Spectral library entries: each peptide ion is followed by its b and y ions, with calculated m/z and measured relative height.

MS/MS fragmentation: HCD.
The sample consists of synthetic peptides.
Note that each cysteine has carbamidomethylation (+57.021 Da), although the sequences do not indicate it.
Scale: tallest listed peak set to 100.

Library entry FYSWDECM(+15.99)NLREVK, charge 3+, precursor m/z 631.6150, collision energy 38
	147.113/100 y1
	246.181/75 y2
	311.139/69 b2
	375.224/12 y3
	398.171/16 b3
	531.325/66 y4
	533.263/14 y8++
	597.784/19 y9++
	644.409/29 y5
	655.297/29 y10++
	748.337/12 y11++
	758.452/57 y6
	791.853/26 y12++
	905.487/17 y7
	1065.518/25 y8
	1194.561/19 y9
	1309.588/34 y10

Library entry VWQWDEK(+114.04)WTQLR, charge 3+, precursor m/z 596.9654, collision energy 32
	175.119/23 y1
	286.155/46 b2
	288.203/16 y2
	414.214/7 b3
	416.262/29 y3
	473.267/8 y6++
	517.309/83 y4
	688.341/14 y9++
	703.389/100 y5
	845.410/8 y11++
	945.526/23 y6
	1074.569/12 y7
	1189.596/28 y8
	1375.675/18 y9

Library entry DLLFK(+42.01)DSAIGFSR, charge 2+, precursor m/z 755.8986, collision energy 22
	175.119/4 y1
	229.118/45 b2
	262.151/29 y2
	342.202/66 b3
	409.219/11 y3
	466.241/84 y4
	489.271/25 b4
	511.767/9 y9++
	579.325/29 y5
	585.301/90 y10++
	641.843/100 y11++
	650.362/14 y6
	659.376/31 b5
	698.385/4 y12++
	737.394/29 y7
	774.403/12 b6
	852.421/84 y8
	861.435/6 b7
	932.472/19 b8
	1022.527/73 y9
	1045.556/28 b9
	1102.578/7 b10
	1169.595/74 y10
	1249.646/10 b11
	1282.679/9 y11
	1336.678/2 b12

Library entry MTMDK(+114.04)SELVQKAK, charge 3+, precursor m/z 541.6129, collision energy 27
	147.113/4 y1
	218.150/6 y2
	233.095/17 b2
	287.190/2 y5++
	343.732/5 y6++
	346.245/5 y3
	451.769/2 y8++
	474.303/14 y4
	572.838/12 y9++
	573.372/16 y5
	630.351/25 y10++
	686.456/11 y6
	695.872/88 y11++
	738.863/2 b12++
	746.395/100 y12++
	815.499/4 y7
	902.531/8 y8
	937.375/3 b7
	1050.459/3 b8
	1259.695/2 y10

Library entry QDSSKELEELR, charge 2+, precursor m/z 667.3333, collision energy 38
	175.119/46 y1
	244.093/18 b2
	288.203/73 y2
	331.125/5 b3
	417.246/27 y3
	458.759/8 y7++
	502.275/4 y8++
	545.791/2 y9++
	546.288/35 y4
	603.304/6 y10++
	659.372/76 y5
	788.415/100 y6
	916.510/34 y7
	1003.542/24 y8
	1090.574/37 y9
	1205.601/9 y10

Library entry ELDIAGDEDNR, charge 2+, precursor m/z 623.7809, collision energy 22
	243.134/14 b2
	289.162/6 y2
	358.161/30 b3
	388.662/1 y7++
	404.189/4 y3
	445.204/5 y8++
	471.245/17 b4
	502.718/5 y9++
	533.231/8 y4
	542.282/19 b5
	559.260/2 y10++
	599.304/2 b6
	648.258/10 y5
	705.280/98 y6
	714.330/1 b7
	776.317/100 y7
	889.401/14 y8
	958.400/1 b9
	1004.428/25 y9

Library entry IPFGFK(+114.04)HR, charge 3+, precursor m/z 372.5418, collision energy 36
	175.119/82 y1
	211.144/7 b2
	312.178/57 y2
	351.196/35 y4++
	379.706/14 y5++
	453.241/11 y6++
	554.316/36 y3
	701.384/38 y4
	758.406/100 y5
	905.474/62 y6

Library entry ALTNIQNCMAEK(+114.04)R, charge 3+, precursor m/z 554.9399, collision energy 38
	175.119/50 y1
	185.128/32 b2
	286.176/4 b3
	417.257/47 y2
	454.707/4 y6++
	513.303/6 b5
	546.299/39 y3
	617.337/100 y4
	748.377/51 y5
	908.408/37 y6
	1022.451/41 y7
	1150.509/32 y8
	1263.593/6 y9

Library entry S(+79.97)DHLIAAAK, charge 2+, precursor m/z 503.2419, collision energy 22
	147.113/41 y1
	218.150/21 y2
	289.187/15 y3
	360.224/24 y4
	362.229/100 y7++
	419.743/24 y8++
	420.091/14 b3
	473.308/39 y5
	533.176/13 b4
	586.392/55 y6
	646.260/15 b5
	717.297/7 b6
	788.334/16 b7
	859.371/21 b8

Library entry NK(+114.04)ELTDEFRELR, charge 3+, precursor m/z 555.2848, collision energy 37
	175.119/16 y1
	288.203/34 y2
	300.161/4 b4++
	357.188/7 b2
	360.711/25 y5++
	417.246/5 y3
	425.233/36 y6++
	482.746/7 y7++
	533.270/28 y8++
	589.812/74 y9++
	654.333/100 y10++
	720.415/2 y5
	775.402/14 y11++
	815.389/1 b6
	849.458/2 y6

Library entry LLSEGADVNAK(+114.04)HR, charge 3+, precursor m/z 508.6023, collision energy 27
	175.119/3 y1
	227.175/11 b2
	312.178/4 y2
	314.207/1 b3
	419.736/2 y6++
	477.249/3 y7++
	512.768/3 y8++
	541.279/20 y9++
	554.316/3 y3
	605.800/7 y10++
	625.353/3 y4
	649.316/100 y11++
	705.858/16 y12++
	739.396/8 y5
	838.464/4 y6
	953.491/5 y7
	1024.528/1 y8
	1081.550/3 y9

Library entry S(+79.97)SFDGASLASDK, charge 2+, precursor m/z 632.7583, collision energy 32
	147.113/14 y1
	262.140/10 y2
	349.172/25 y3
	402.106/7 b3
	420.209/26 y4
	533.293/10 y5
	620.325/30 y6
	691.362/15 y7
	748.384/57 y8
	863.411/100 y9
	1010.479/12 y10
	1097.511/6 y11